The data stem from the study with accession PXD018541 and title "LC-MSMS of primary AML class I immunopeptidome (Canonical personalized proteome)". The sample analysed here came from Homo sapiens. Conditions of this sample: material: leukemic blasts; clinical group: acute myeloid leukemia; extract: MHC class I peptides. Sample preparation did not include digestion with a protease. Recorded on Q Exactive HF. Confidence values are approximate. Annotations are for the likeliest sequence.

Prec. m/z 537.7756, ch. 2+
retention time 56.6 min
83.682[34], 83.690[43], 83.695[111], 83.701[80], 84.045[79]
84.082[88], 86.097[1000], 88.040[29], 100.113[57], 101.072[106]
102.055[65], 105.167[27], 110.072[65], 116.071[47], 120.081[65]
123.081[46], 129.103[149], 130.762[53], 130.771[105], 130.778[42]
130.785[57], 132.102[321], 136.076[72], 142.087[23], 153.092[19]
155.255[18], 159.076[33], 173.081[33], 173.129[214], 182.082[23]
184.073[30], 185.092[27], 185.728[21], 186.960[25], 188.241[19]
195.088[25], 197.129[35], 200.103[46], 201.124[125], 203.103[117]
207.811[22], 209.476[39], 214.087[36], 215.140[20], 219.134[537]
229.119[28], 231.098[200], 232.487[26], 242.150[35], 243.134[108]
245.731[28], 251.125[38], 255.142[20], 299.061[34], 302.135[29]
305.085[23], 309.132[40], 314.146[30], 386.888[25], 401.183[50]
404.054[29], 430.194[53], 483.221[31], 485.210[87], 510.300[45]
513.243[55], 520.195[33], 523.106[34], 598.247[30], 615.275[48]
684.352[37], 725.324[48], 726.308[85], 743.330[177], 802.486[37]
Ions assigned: 132.102 is y1 +L | 219.134 is y2 +S | 231.098 is b2 +TE | 302.135 is b3 +A | 430.194 is b4 +Q | 615.275 is b6 +AN | 743.330 is b7 +Q | 201.124 is y2-H2O | 483.221 is b5-H2O | 598.247 is b6-NH3 | 725.324 is b7-H2O | 726.308 is b7-NH3 | 203.103 is a2 | 200.103 is int. AQ | 242.150 is int. QI | 314.146 is int. QAN | 84.045 is E-H2O immonium | 86.097 is L/I immonium | 101.072 is Q immonium | 102.055 is E immonium
Putative peptide: TEAQANQISL
Match probability: 0.99
Mods: none
Elemental formula: C44H75N13O18
Theoretical neutral mass: 1073.5353 Da
Precursor error: +1.3 ppm
Matched intensity: 55%
Cleavages seen: 7 of 9
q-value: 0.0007
Organism: Homo sapiens
Precursor neutral mass: 1073.537 Da